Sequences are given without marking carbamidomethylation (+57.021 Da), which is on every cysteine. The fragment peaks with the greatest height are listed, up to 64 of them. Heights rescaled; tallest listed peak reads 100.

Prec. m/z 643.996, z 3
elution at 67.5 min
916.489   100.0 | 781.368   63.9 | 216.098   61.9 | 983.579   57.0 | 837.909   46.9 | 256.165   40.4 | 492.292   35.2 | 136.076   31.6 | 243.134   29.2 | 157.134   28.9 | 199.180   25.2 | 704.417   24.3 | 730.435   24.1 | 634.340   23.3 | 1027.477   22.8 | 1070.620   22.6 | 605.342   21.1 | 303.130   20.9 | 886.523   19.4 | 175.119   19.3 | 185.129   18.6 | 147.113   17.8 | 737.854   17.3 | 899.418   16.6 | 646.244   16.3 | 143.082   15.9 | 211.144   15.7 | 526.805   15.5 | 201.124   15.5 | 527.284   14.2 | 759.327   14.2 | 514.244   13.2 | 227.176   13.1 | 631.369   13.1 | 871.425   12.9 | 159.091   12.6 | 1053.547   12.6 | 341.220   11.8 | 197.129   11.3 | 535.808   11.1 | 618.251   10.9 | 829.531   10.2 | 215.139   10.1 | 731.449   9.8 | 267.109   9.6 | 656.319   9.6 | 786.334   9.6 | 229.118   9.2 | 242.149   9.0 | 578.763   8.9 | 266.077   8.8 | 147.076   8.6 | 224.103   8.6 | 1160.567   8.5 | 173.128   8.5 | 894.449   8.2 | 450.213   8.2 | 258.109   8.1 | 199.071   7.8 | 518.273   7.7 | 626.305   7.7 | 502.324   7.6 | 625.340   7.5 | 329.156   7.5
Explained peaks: 175.12 = y1, 605.34 = y5, 916.49 = y8, 1053.55 = y9, 656.32 = y11^2, 737.85 = y12^2, 781.37 = y13^2, 837.91 = y14^2, 894.45 = y15^2, 143.08 = b2, 256.17 = b3, 518.27 = y9-18^2, 136.08 = Imm-Y
Best hit: AAILSYEEHPDVPAVYR (firm)
PTMs: none
Chemical formula: C88H132N22O27
Bonds covered: 9 of 16
From protein: Alpha-19 giardin (GL50803_004026, E2RTW5)
Location: 319-335
Residues the ladder does not order: P10-V12, P13-Y16

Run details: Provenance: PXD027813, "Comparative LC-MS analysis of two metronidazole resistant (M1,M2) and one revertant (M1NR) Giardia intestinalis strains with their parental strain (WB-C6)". The sample analysed here came from Giardia lamblia ATCC 50803. Conditions of this sample: material: trophozoite cells; medium: TYI-S-33; strain: WB-C6; genotype: parental, metronidazole sensitive. Peptides were generated by digestion with trypsin. Acquired on Q Exactive Plus with HCD.